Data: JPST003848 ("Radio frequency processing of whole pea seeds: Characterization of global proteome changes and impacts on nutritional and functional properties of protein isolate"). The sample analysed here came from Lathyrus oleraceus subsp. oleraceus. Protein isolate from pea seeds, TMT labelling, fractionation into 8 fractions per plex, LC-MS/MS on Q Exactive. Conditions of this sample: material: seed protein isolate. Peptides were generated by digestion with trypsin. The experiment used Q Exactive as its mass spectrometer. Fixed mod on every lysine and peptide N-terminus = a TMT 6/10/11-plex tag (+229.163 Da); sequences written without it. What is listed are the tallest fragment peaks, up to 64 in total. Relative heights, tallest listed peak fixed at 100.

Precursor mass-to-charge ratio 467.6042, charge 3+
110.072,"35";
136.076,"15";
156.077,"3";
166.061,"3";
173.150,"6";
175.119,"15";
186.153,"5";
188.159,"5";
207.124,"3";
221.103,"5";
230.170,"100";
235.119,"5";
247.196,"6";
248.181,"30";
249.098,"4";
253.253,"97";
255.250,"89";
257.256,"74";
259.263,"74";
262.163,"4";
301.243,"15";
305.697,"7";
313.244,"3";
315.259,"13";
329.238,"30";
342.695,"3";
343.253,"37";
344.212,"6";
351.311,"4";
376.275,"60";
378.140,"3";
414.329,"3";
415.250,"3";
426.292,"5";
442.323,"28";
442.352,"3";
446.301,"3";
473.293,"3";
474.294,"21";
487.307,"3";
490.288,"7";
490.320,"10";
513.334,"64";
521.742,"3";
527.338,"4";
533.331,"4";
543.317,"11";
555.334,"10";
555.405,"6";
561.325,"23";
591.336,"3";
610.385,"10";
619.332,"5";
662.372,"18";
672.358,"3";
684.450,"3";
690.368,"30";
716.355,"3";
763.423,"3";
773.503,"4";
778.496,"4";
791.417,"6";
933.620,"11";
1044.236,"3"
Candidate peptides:
1) LMSETPHK (0.99)
Modified residues: only the fixed ones
Formula: C56[13C]8H107N13[15N]2O17S
Mass error: +0.6 ppm
Intensity explained: 42%
Source protein: UDP-glucuronate decarboxylase (KIW84_074518, A0A9D4VSL6)
Organism: Pisum sativum
Measured neutral mass: 1399.791 Da
Stretches of unproven order: none
Peaks accounted for:
110.072,"35" H immonium;
136.076,"15" unknown;
156.077,"3" unknown;
166.061,"3" unknown;
173.150,"6" unknown;
175.119,"15" unknown;
186.153,"5" unknown;
188.159,"5" unknown;
207.124,"3" unknown;
221.103,"5" unknown;
230.170,"100" whole tag;
235.119,"5" unknown;
247.196,"6" unknown;
248.181,"30" unknown;
249.098,"4" unknown;
253.253,"97" unknown;
255.250,"89" unknown;
257.256,"74" unknown;
259.263,"74" unknown;
262.163,"4" unknown;
301.243,"15" unknown;
305.697,"7" y3 2+;
313.244,"3" unknown;
315.259,"13" a1;
329.238,"30" unknown;
342.695,"3" unknown;
343.253,"37" b1;
344.212,"6" unknown;
351.311,"4" unknown;
376.275,"60" y1;
378.140,"3" unknown;
414.329,"3" unknown;
415.250,"3" unknown;
426.292,"5" unknown;
442.323,"28" unknown;
442.352,"3" unknown;
446.301,"3" a2;
473.293,"3" unknown;
474.294,"21" b2;
487.307,"3" unknown;
490.288,"7" unknown;
490.320,"10" unknown;
513.334,"64" y2;
521.742,"3" unknown;
527.338,"4" unknown;
533.331,"4" a3;
543.317,"11" b3-H2O;
555.334,"10" unknown;
555.405,"6" unknown;
561.325,"23" b3;
591.336,"3" unknown;
610.385,"10" y3;
619.332,"5" unknown;
662.372,"18" a4;
672.358,"3" b4-H2O;
684.450,"3" unknown;
690.368,"30" b4;
716.355,"3" unknown;
763.423,"3" a5;
773.503,"4" unknown;
778.496,"4" unknown;
791.417,"6" b5;
933.620,"11" unknown;
1044.236,"3" unknown